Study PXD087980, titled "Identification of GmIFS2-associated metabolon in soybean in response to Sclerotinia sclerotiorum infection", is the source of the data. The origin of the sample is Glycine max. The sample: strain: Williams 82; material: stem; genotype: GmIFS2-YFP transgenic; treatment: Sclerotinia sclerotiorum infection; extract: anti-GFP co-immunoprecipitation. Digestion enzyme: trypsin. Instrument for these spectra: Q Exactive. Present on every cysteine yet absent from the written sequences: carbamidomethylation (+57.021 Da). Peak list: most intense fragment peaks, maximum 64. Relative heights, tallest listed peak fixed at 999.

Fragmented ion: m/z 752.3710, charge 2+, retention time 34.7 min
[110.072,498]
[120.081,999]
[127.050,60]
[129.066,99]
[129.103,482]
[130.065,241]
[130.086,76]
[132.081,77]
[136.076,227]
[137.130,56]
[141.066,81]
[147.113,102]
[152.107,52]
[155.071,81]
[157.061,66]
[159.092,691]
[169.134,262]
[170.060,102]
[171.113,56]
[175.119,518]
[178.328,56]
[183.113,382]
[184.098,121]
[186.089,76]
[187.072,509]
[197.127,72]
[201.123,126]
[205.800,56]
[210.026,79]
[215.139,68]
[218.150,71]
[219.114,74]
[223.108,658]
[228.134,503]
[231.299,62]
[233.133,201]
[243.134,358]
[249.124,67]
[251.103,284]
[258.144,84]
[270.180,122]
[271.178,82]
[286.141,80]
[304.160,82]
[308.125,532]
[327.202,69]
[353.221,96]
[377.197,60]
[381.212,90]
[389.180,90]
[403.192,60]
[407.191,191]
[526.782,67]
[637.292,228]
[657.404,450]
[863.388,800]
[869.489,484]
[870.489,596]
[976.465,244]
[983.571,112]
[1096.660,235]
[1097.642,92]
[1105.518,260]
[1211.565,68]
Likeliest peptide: EGVLELPEGFEER (99%)
Mods: none
Precursor mass error: +1.4 ppm
Explained intensity: 29%
Order not shown by the fragments: E1-G2, P7-E8, G9-E11
Assignments:
[110.072,498] <unknown>
[120.081,999] <F immonium>
[127.050,60] <unknown>
[129.066,99] <unknown>
[129.103,482] <unknown>
[130.065,241] <unknown>
[130.086,76] <unknown>
[132.081,77] <unknown>
[136.076,227] <unknown>
[137.130,56] <unknown>
[141.066,81] <unknown>
[147.113,102] <unknown>
[152.107,52] <unknown>
[155.071,81] <unknown>
[157.061,66] <unknown>
[159.092,691] <unknown>
[169.134,262] <unknown>
[170.060,102] <unknown>
[171.113,56] <unknown>
[175.119,518] <y1>
[178.328,56] <unknown>
[183.113,382] <unknown>
[184.098,121] <unknown>
[186.089,76] <unknown>
[187.072,509] <b2>
[197.127,72] <unknown>
[201.123,126] <unknown>
[205.800,56] <unknown>
[210.026,79] <unknown>
[215.139,68] <unknown>
[218.150,71] <unknown>
[219.114,74] <unknown>
[223.108,658] <unknown>
[228.134,503] <unknown>
[231.299,62] <unknown>
[233.133,201] <unknown>
[243.134,358] <unknown>
[249.124,67] <unknown>
[251.103,284] <unknown>
[258.144,84] <a3>
[270.180,122] <int(GVL)>
[271.178,82] <unknown>
[286.141,80] <b3>
[304.160,82] <y2>
[308.125,532] <unknown>
[327.202,69] <unknown>
[353.221,96] <unknown>
[377.197,60] <unknown>
[381.212,90] <b4-H2O>
[389.180,90] <unknown>
[403.192,60] <unknown>
[407.191,191] <unknown>
[526.782,67] <unknown>
[637.292,228] <y5>
[657.404,450] <unknown>
[863.388,800] <y7>
[869.489,484] <unknown>
[870.489,596] <unknown>
[976.465,244] <y8>
[983.571,112] <unknown>
[1096.660,235] <unknown>
[1097.642,92] <unknown>
[1105.518,260] <y9>
[1211.565,68] <unknown>
Likely interfering peptide: SYGVLIPDQGIALR (2+, m/z 751.43): b2 251.103, b3 308.125, b4 407.191, y6 657.404, y8 869.489